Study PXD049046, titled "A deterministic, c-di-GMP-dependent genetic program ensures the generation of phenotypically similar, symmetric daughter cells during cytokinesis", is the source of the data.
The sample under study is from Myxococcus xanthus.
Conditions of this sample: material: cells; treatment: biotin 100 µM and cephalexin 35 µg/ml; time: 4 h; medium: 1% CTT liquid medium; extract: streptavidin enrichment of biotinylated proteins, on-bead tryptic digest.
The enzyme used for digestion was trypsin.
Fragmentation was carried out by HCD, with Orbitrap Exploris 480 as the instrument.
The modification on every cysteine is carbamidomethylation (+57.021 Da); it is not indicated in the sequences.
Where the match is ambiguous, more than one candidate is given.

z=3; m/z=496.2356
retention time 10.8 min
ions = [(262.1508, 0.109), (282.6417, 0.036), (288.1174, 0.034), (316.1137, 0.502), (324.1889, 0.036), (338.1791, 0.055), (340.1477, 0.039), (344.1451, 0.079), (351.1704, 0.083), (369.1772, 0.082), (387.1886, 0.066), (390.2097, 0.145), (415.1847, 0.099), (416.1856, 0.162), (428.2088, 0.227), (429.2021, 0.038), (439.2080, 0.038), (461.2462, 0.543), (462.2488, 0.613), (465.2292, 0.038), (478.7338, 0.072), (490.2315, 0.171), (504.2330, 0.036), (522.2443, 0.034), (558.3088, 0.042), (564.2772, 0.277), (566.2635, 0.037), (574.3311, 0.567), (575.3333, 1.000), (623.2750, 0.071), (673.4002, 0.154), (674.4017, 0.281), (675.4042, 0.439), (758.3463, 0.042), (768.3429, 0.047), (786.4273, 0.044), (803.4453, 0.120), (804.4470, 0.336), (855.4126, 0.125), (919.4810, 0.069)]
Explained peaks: [(282.6417, "y4++"), (338.1791, "y2"), (340.1477, "b3-NH3"), (351.1704, "y5++"), (428.2088, "y7++"), (478.7338, "y8++"), (490.2315, "parent-H2O+++"), (522.2443, "y9++"), (564.2772, "y4"), (566.2635, "b11-H2O++"), (623.2750, "y11++"), (758.3463, "y6"), (768.3429, "b8-H2O"), (855.4126, "y7")]
Top hit: QLDSSTPGHPEYR, probability 99%
Mods: none
Molecular formula: C63H95N19O23
Precursor error: +0.1 ppm
Bond coverage: 8 of 12
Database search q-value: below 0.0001
Observed mass: 1485.685 Da
Probably mixed in: ADEVLAQSR, charge 2, m/z 494.76; its peaks: y2 262.1508, b3 316.1137, y3 390.2097, y4 461.2462, y5 574.3311, y6 673.4002